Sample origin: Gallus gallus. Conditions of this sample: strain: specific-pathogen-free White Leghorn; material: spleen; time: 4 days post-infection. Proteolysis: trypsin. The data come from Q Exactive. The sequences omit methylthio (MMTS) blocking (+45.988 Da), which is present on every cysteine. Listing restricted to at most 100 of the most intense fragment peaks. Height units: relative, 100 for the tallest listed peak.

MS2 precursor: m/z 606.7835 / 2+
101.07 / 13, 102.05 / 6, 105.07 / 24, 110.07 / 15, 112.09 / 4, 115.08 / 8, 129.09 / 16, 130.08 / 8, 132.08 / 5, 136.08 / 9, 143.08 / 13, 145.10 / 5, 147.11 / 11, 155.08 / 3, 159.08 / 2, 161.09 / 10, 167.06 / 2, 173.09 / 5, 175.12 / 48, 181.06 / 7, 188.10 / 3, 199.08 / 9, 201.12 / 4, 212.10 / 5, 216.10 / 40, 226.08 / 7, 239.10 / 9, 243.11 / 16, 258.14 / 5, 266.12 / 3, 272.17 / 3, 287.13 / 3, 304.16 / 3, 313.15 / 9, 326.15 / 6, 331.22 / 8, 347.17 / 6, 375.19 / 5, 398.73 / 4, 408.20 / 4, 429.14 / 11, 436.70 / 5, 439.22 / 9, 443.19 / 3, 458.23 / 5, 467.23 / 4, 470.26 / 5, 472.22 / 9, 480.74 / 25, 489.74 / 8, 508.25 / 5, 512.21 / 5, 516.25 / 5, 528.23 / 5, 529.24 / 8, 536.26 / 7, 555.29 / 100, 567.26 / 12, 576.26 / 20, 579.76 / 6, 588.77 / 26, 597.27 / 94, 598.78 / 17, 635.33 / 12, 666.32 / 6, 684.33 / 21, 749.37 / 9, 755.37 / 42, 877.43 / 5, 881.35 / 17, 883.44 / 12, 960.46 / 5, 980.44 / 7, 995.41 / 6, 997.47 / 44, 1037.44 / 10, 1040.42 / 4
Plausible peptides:
- SQNQAEPGPER - 0.99
PTMs: none; Elemental formula: C48H77N17O20; Precursor error: -0.5 ppm; Share of listed intensity explained: 38%; Source protein: Nuclease EXOG, mitochondrial (EXOG, A0A8V1AEK3); Residues: 54-64; Species: Gallus gallus; Precursor neutral mass: 1211.552 Da; Stretches of unproven order: S1-Q2, G8-P9
Fragment annotation:
555.29 y5
175.12 y1
997.47 y9
755.37 y7
216.10 b2
684.33 y6
101.07 imm. Q
883.44 y8
529.24 b5
980.44 y9-NH3
666.32 y6-H2O
458.23 y4
512.21 b5-NH3
112.09 imm. R-NH3
287.13 y2-NH3
188.10 a2
443.19 int NQAE
304.16 y2